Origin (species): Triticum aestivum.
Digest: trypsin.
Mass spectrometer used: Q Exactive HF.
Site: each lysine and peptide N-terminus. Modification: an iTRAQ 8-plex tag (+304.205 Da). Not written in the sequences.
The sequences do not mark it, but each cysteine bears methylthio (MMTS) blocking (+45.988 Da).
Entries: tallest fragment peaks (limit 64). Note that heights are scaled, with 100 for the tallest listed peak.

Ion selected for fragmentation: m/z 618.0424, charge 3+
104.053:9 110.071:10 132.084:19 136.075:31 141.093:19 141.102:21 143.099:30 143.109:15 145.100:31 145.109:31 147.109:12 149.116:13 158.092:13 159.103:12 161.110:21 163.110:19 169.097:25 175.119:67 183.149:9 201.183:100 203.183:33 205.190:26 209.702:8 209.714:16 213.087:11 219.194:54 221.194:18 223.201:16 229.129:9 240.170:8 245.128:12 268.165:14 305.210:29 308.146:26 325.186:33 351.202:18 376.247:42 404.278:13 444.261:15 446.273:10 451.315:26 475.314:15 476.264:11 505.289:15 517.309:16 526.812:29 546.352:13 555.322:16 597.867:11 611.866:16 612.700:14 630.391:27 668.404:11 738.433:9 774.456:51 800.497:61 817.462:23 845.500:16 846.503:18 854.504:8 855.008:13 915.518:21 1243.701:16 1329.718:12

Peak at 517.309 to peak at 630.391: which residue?
The peaks are 113.082 apart, matching leucine or isoleucine (L/I) with residue mass 113.084.

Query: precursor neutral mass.
In daltons, 1851.105, from (m/z − 1.00728) × 3.

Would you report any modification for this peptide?
The answer is no.

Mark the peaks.
y1 +R 175.119, y4 +SLA 446.273, y5 +A 517.309, y6 +L 630.391, y8 +GI 800.497, y9 +D 915.518, b1 +A 376.247, b2 +E 505.289, b4^2 +KD 526.812, b5^2 +G 555.322, b6^2 +I 611.866, b7^2 +L 668.404, y1-NH3 158.092, y2-NH3 229.129, b9-H2O^2 738.433, intact tag 305.210

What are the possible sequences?
AEKDGILASLAR (0.99)

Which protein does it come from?
Alanine aminotransferase 2 (LOC123111103, A0A3B5YT90), residues 362 to 373; number of other genes with the same peptide: 2.

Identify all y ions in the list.
y1, y4, y5, y6, y8 and y9.

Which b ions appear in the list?
b1, b2, b4, b5, b6 and b7.

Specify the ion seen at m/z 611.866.
For m/z 611.866, the assignment is b6^2: the first 6 residues (AEKDGI), charge 2+.